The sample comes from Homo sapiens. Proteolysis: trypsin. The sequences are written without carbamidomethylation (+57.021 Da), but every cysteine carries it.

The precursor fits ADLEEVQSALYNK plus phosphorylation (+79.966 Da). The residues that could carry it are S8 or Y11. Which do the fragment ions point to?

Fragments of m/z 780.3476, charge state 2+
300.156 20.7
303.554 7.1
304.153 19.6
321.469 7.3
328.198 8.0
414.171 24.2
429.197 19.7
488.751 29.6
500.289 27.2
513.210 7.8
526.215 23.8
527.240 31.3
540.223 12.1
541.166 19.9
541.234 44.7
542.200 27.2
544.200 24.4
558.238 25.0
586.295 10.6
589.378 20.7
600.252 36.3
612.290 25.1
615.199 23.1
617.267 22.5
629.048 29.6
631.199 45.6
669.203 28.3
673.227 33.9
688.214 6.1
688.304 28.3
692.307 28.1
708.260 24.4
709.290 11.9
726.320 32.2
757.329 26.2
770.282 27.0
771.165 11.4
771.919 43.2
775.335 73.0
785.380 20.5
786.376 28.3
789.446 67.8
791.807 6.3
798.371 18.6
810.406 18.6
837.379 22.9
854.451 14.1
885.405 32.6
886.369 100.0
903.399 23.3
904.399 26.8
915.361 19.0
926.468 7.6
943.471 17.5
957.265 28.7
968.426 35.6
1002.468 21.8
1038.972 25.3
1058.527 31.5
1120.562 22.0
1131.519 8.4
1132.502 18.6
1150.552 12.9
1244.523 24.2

The site that agrees with y4 at 617.267 and y5 at 688.304 is Y11 and not S8. The modification lies on Y11, hence ADLEEVQSALY(+79.97)NK.

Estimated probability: 0.99
Peaks accounted for: y4 617.27, y5 688.30, y6 775.34, y7 903.40, y8 1002.47, y9 1131.52, b3 300.16, b4 429.20, b5 558.24, b7 785.38, y4-NH3 600.25, y6-H2O 757.33, y7-NH3 886.37, b5-H2O 540.22, int(ALY(+79.97)N) 542.20, y7 isotope 904.40